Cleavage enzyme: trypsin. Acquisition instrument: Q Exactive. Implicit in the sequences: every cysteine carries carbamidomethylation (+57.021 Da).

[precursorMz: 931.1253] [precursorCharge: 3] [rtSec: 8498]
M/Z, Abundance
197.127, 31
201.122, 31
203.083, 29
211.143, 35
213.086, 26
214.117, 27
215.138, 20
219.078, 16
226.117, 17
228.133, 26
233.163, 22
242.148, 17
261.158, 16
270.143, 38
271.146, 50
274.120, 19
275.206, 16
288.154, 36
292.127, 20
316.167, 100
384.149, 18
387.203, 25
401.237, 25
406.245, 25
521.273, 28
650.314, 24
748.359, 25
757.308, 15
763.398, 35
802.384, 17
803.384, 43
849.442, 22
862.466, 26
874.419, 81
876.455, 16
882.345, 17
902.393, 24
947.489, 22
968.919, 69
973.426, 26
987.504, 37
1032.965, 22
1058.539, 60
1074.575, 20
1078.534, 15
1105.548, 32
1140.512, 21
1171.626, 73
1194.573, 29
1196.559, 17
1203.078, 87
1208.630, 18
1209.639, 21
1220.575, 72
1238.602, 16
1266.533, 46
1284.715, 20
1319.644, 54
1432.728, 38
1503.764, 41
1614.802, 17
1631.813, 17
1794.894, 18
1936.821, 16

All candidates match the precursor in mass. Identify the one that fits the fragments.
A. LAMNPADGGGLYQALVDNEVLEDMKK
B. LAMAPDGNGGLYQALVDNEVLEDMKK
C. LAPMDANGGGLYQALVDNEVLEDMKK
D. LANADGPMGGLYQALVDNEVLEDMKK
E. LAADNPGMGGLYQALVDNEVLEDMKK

B, peptide LAMAPDGNGGLYQALVDNEVLEDMKK.

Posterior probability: 99%
Ion assignments: y2 275.206; y3 406.245; y4 521.273; y5 650.314; y6 763.398; y7 862.466; y9 1105.548; y10 1220.575; y11 1319.644; y12 1432.728; y13 1503.764; y14 1631.813; y15 1794.894; y22++ 1203.078; y23++ 1238.602; b3 316.167; b4 387.203; y14-NH3 1614.802; y22-NH3++ 1194.573; int(GGL) 228.133; int(AMA) 274.120; int(PDGN) 384.149